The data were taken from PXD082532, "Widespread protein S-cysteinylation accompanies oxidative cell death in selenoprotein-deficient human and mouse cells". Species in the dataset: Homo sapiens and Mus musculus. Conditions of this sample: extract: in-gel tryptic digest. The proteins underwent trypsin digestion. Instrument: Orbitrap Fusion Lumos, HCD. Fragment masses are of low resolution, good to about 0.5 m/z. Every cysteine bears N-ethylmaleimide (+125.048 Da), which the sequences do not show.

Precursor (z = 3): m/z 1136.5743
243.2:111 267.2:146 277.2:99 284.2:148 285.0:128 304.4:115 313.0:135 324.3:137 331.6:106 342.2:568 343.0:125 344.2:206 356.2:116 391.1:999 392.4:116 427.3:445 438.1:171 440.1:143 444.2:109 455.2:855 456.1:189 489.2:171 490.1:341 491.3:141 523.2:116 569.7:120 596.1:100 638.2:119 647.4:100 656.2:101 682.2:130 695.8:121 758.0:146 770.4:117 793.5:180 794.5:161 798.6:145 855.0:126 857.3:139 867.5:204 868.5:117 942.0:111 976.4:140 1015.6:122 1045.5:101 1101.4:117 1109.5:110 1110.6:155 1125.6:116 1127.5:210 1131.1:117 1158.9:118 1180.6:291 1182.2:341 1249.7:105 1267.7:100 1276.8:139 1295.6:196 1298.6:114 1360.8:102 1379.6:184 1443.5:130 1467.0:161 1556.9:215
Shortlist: {"[+42.0106]-LEGLIQPDDLINQLTFIM[+15.9949]DANQTYLVSER": 0.40, "other": 0.60}
Explained peaks:
b(2)-H2O+ 267.2
b(3)+ 342.2
y(3)+ 391.1
a(4)+ 427.3
b(4)+ 455.2
b(4)+ isotope 456.1
y(4)+ 490.1
y(4)+ isotope 491.3
b(7)+ 793.5
y(7)+ 867.5
y(7)+ isotope 868.5
y(9)+ 1109.5
y(10)+ 1180.6
b(11)+ 1249.7
y(11)+ 1295.6